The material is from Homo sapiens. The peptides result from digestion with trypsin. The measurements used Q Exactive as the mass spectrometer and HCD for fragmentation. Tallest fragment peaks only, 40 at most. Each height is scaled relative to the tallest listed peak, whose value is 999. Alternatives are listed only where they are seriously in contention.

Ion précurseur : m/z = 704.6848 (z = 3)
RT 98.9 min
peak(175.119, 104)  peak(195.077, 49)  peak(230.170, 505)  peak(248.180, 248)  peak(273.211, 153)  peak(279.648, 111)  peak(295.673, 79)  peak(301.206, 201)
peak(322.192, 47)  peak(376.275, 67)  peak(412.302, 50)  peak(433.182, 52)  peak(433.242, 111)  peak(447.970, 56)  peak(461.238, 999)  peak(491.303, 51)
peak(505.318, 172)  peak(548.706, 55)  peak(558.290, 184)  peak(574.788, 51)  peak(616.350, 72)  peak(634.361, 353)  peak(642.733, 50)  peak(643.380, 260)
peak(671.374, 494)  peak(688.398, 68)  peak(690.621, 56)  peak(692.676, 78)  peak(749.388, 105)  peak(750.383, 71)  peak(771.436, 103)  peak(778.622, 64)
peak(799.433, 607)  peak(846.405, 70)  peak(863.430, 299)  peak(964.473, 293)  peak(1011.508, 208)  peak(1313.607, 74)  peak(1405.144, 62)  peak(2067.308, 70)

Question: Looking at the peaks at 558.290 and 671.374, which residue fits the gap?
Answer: They sit 113.084 apart, and that matches leucine or isoleucine (L/I) (residue mass 113.084).

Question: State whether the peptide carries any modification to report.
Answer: Yes. Mods: a TMT 6/10/11-plex tag on the N-terminus, carbamidomethylation on C2 and a TMT 6/10/11-plex tag on K13.

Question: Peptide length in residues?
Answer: The peptide has 14 residues.

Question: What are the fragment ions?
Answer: 505.318 [y2 +K(tmt)E], 634.361 [y3 +E], 749.388 [y4 +D], 863.430 [y5 +N], 964.473 [y6 +T], 1313.607 [y9 +PDH], 301.206 [b1 +(tmt)-A], 461.238 [b2 +C(cam)], 558.290 [b3 +P], 671.374 [b4 +L], 799.433 [b5 +Q], 1011.508 [b7 +PD], 574.788 [b8^2 +H], 616.350 [y3-H2O], 846.405 [y5-NH3], 273.211 [a1], 433.242 [a2], 643.380 [a4], 771.436 [a5], 230.170 [tag ion]

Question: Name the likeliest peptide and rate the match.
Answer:
1. (tmt)-AC(cam)PLQPDHTNDEK(tmt)E - 99%

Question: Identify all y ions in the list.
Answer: y2, y3, y4, y5, y6 and y9.

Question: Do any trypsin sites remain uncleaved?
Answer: No cut occurred after K13, so the count is 1.